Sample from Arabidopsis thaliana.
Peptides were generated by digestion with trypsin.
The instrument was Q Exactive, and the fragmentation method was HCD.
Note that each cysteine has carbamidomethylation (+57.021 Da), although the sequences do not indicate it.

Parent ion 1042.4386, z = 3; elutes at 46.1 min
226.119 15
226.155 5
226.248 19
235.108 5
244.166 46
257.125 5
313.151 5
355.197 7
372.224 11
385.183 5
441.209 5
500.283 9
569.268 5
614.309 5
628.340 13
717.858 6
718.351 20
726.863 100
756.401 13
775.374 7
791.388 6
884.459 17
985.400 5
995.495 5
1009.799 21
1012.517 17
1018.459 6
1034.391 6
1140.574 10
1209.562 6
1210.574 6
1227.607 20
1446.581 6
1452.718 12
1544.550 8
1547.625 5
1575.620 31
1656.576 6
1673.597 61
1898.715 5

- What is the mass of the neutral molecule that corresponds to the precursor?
  The m/z less the proton mass (1.00728), all multiplied by 3, is 3124.294 Da.

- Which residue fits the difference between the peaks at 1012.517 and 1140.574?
  The spacing of 128.057 matches glutamine (Q), whose residue mass is 128.059.

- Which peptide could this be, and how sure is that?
  #1 DFENLRQDS(+79.97)DDEEPQSQQQQQQQPK [99%]

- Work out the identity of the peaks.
  726.863: y(12)(2+), 1673.597: b(13), 244.166: y(2), 1575.620: b(13)-98, 1227.607: y(10), 718.351: y(12)-17(2+), 1012.517: y(8), 884.459: y(7), 226.119: int. PQ, 756.401: y(6), 628.340: y(5), 1452.718: y(12), 372.224: y(3), 1140.574: y(9), 500.283: y(4), 1544.550: b(12), 775.374: b(6), 355.197: y(3)-17, 1210.574: y(10)-17, 1018.459: b(8), 717.858: y(12)-18(2+), 1656.576: b(13)-17, 1446.581: b(12)-98, 791.388: y(13)(2+), 569.268: int. PQSQQ, 614.309: y(10)(2+), 441.209: int. PQSQ, 385.183: int. QQQ, 313.151: int. PQS, 257.125: int. QQ, 1898.715: b(15), 226.155: y(2)-18, 995.495: y(8)-17, 235.108: a(2)

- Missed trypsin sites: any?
  The missed-cleavage count is 1, with no cut after R6.